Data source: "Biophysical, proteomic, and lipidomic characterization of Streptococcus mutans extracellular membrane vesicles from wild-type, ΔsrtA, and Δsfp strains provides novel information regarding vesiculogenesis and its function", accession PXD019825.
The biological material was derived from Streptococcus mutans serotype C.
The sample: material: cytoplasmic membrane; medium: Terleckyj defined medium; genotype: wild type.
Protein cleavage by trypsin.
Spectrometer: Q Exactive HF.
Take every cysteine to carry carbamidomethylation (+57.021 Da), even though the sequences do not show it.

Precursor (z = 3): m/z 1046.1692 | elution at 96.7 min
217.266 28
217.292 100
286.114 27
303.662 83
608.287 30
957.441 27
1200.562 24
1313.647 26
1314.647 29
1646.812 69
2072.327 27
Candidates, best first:
1. NGNPIAEDSTTYNIYAVIDKSYVSTSGEK (0.60)
2. anything else (0.40)
Neutral mass: 3135.486 Da
Matched peaks:
- b3, 286.114
- y6, 608.287
- y9, 957.441
- y11, 1200.562
- y12, 1313.647
- y12 M+1, 1314.647
- y15, 1646.812